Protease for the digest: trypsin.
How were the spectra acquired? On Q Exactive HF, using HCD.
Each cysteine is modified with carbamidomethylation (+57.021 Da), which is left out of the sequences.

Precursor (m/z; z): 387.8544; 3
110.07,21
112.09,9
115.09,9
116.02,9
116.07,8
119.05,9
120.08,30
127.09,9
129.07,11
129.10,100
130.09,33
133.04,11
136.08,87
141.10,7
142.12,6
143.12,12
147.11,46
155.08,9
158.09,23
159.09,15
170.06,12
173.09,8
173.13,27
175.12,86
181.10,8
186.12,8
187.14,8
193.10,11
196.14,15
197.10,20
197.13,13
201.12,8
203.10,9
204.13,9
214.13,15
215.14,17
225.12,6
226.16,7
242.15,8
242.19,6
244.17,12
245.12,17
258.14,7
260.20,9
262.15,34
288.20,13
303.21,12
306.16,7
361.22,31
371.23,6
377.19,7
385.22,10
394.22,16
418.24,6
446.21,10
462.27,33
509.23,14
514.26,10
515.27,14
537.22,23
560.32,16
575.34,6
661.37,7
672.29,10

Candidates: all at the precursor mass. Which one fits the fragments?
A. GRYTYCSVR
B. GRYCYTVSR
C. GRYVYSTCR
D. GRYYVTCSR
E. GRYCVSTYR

Selected: B, GRYCYTVSR. Looking at matched b and y ions, we get 4 for A, 7 for B, 3 for C, 4 for D and 4 for E.

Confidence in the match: 99%
Fragment matches: 112.09 [imm(R-NH3)]; 133.04 [imm(C(cam))]; 136.08 [imm(Y)]; 158.09 [y1-NH3]; 175.12 [y1]; 197.10 [b2-NH3]; 214.13 [b2]; 245.12 [y2-NH3]; 262.15 [y2]; 361.22 [y3]; 377.19 [b3]; 462.27 [y4]; 509.23 [a4]; 537.22 [b4]